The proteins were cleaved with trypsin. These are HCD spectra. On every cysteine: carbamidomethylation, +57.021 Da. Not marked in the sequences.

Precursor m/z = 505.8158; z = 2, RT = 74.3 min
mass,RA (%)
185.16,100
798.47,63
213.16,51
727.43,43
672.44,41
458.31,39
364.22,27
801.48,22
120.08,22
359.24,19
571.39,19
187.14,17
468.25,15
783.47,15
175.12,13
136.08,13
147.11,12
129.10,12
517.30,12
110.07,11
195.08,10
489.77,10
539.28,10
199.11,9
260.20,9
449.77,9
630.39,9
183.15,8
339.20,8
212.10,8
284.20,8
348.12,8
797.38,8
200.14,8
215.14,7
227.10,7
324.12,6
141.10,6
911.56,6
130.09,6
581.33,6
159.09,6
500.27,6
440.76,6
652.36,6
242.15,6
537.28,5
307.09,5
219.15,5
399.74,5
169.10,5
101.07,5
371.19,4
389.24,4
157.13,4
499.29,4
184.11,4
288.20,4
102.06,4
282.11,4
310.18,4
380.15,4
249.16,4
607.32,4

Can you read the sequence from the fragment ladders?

The precursor is at m/z 505.8158, its charge is 2+, and its neutral mass is 1009.617 Da.

y ladder (C-terminus first), start = water + proton (19.018):
y1 147.11: +128.09 = K
y2 260.20: +113.09 = L/I
y3 389.24: +129.04 = E
y4 517.30: +128.06 = Q
y5 630.39: +113.09 = L/I
y6 727.43: +97.04 = P
y7 798.47: +71.04 = A
y8 911.56: +113.09 = L/I
Spacing between the final y ion and MH+: 99.06 = V

b series, read from the N-terminus, beginning at a proton (1.007):
b2 213.16: +212.15 = a gap (could be L/I + V, in either order)
b3 284.20: +71.04 = A

The sequence assigned to this spectrum is VIAPIQELK, and its computed mass is 1009.617 Da. The masses do not tell L from I, so that choice is not read from the ladders.

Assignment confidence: 0.99
Marked peaks:
Q immonium	101.07
E immonium	102.06
y1-H2O	129.10
y1-NH3	130.09
AP-CO internal	141.10
y1	147.11
AP internal	169.10
a2	185.16
b2	213.16
IQ internal	242.15
y2	260.20
b3	284.20
PIQ internal	339.20
y6(2+)	364.22
IQE internal	371.19
y3	389.24
y7(2+)	399.74
PIQE internal	468.25
y4-H2O	499.29
y4-NH3	500.27
y4	517.30
PIQEL internal	581.33
y5	630.39
y6	727.43
y7	798.47
y8	911.56